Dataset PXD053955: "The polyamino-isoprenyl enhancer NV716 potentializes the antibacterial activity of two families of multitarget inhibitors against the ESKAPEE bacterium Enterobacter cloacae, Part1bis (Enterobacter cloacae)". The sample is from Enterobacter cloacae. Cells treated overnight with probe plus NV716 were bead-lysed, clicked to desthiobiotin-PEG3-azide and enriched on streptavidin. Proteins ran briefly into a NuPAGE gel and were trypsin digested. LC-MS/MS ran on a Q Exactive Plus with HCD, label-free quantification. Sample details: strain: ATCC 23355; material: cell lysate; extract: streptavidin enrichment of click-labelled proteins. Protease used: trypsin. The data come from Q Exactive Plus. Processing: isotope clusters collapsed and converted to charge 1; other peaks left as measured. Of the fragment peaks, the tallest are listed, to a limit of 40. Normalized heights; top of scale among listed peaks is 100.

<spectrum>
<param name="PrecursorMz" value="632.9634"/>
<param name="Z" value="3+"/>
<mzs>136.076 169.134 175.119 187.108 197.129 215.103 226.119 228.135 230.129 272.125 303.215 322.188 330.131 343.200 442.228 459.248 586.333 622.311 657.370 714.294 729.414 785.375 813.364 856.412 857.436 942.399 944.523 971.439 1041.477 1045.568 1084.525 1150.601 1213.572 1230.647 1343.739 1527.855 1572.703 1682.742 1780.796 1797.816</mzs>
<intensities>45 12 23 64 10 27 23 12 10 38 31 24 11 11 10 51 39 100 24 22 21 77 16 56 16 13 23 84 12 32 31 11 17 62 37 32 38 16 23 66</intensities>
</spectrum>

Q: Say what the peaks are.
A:
Y immonium 136.076
a2 169.134
y1 175.119
b2 197.129
internal PQ 226.119
y3^2+ 230.129
y2 322.188
y3 459.248
y4 622.311
internal PQTEEE 714.294
y5 785.375
b7 813.364
y6 856.412
y7 971.439
b9 1041.477
y8 1084.525
y9 1213.572
y12 1572.703
y13-H2O 1682.742
y14-NH3 1780.796
y14 1797.816

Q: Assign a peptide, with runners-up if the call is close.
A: VPQTEEELDAYYHFR
Reliability: near certain, 99%
Close rivals: -

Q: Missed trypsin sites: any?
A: No.